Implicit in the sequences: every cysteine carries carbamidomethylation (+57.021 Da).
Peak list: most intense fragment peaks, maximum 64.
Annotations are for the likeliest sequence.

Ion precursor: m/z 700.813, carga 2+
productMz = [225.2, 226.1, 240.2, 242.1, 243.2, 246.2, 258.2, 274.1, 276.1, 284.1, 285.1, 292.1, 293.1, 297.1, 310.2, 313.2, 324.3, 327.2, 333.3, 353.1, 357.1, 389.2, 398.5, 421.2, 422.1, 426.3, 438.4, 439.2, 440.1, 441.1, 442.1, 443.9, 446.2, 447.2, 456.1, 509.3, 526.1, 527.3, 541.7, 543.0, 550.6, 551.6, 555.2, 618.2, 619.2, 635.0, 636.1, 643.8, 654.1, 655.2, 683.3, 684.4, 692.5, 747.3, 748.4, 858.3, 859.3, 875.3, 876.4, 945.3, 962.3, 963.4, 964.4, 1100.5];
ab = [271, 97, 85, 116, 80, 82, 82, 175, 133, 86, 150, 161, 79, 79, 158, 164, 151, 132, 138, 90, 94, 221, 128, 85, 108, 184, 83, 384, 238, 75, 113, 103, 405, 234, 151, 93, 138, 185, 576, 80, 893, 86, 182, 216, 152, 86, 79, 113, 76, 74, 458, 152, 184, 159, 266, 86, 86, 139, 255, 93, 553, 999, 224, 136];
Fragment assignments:
ion	m/z
y10++	550.6
y9	962.3
y4	446.2
b3	439.2
y6	618.2
a2	274.1
y7	747.3
y8	875.3
b4	526.1
y9-NH3	945.3
b2-H2O	284.1
y8-NH3	858.3
b3-H2O	421.2
y8++	438.4
b5	654.1
Ranking:
* DWHSQEGDIASR | 99%
Formula: C58H85N19O22
Bonds covered: 6 of 11
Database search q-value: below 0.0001
From protein: Asparagine synthetase [glutamine-hydrolyzing] 2 (asnH, P42113)
Residues: 630-641
Residues whose order the peaks leave open: D1-W2, G7-D8, I9-R12

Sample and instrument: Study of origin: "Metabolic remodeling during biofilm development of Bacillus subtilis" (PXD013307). Source organism: Bacillus subtilis subsp. subtilis NCIB 3610 = ATCC 6051 = DSM 10. The sample: strain: NCIB 3610; material: pellicle biofilm cells; time: 32 h. The peptides come from proteins digested with trypsin. The peptide ions were fragmented by HCD. Fragments were measured at unit resolution, so match them within 0.5 m/z.